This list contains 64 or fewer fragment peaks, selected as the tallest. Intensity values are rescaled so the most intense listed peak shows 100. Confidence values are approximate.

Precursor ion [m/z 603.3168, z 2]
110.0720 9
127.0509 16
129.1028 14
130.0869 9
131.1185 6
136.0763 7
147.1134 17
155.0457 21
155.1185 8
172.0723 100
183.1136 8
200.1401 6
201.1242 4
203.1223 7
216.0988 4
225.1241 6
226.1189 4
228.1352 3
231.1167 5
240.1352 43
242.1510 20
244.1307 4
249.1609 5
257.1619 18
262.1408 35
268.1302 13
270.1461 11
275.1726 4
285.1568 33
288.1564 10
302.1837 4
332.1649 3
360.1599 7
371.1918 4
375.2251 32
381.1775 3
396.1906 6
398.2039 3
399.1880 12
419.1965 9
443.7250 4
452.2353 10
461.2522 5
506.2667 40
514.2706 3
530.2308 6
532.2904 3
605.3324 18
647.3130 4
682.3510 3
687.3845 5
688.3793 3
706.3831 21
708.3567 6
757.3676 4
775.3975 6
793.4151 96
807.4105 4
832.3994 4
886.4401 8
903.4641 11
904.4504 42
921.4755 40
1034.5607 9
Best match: GNIQSTVMLDK
Assignment confidence: firm
Elemental formula: C50H88N14O18S
Matched intensity: 79%
Cleavages seen: 9 of 10
Source protein: Signal transducer and activator of transcription 1-alpha/beta (STAT1, P42224)
Organism: Homo sapiens
Precursor neutral mass: 1204.619 Da
Residues whose order the peaks leave open: G1-N2
Explained peaks: 129.1028 is y1-H2O; 130.0869 is y1-NH3; 147.1134 is y1; 155.0457 is b2-NH3; 172.0723 is b2; 183.1136 is int(TV-H2O); 200.1401 is int(NI-CO); 201.1242 is int(TV); 203.1223 is int(VM-CO); 216.0988 is int(QS); 228.1352 is int(NI); 231.1167 is int(VM); 242.1510 is int(IQ); 244.1307 is y2-H2O; 257.1619 is a3; 262.1408 is y2; 268.1302 is b3-NH3; 270.1461 is int(STV-H2O); 285.1568 is b3; 288.1564 is int(STV); 332.1649 is int(TVM); 360.1599 is int(MLD); 375.2251 is y3; 396.1906 is b4-NH3; 419.1965 is int(STVM); 452.2353 is y8-H2O^2; 506.2667 is y4; 605.3324 is y5; 682.3510 is b7-H2O; 688.3793 is y6-H2O; 706.3831 is y6; 775.3975 is y7-H2O; 793.4151 is y7; 903.4641 is y8-H2O; 904.4504 is y8-NH3; 921.4755 is y8; 1034.5607 is y9

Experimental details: The origin of the sample is Homo sapiens. Ions fragmented via HCD.